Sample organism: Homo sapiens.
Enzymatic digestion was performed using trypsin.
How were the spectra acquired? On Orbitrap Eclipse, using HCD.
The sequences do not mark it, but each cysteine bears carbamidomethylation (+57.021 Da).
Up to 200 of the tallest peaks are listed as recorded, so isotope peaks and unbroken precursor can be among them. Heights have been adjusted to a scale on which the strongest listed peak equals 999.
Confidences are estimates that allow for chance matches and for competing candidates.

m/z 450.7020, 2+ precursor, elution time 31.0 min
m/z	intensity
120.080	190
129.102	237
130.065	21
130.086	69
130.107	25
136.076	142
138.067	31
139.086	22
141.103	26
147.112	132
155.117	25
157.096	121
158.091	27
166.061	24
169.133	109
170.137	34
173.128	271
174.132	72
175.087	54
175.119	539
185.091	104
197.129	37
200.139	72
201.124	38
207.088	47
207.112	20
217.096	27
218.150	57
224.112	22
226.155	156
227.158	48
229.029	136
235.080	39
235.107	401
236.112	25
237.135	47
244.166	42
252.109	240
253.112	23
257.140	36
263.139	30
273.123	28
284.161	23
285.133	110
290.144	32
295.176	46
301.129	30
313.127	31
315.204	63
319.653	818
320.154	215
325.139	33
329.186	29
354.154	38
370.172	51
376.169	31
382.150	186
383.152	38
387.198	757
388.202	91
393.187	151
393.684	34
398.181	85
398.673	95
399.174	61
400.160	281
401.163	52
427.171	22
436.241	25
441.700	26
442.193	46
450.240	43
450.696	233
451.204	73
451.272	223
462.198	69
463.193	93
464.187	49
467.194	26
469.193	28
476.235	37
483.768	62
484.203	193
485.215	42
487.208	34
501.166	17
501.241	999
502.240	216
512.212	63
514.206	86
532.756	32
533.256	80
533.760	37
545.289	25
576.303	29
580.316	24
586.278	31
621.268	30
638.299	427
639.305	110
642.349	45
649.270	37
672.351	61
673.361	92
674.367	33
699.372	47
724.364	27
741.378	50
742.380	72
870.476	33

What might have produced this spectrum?
DFHNPDR (99%)

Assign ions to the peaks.
120.080 F immonium | 158.091 y1-NH3 | 175.119 y1 | 224.112 internal-HN-CO | 235.107 a2 | 236.112 a2 iso1 | 252.109 internal-HN | 253.112 internal-HN iso1 | 257.140 internal-FH-CO | 285.133 internal-FH | 290.144 y2 | 319.653 y5++ | 320.154 y5++ iso1 | 370.172 y3-NH3 | 382.150 b3-H2O | 383.152 b3-H2O iso1 | 387.198 y3 | 388.202 y3 iso1 | 393.187 y6++ | 399.174 internal-FHN | 400.160 b3 | 401.163 b3 iso1 | 441.700 precursor-H2O++ | 464.187 internal-HNPD | 501.241 y4 | 502.240 y4 iso1 | 514.206 b4 | 621.268 y5-NH3 | 638.299 y5 | 639.305 y5 iso1

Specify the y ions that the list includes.
y1, y2, y3, y4, y5 and y6.

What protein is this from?
Guanine nucleotide-binding protein G(z) subunit alpha (GNAZ, P19086), residues 94 to 100.

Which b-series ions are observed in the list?
b3 and b4.

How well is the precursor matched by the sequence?
The theoretical value, m/z 450.7016, yields a relative error of +1.0 ppm.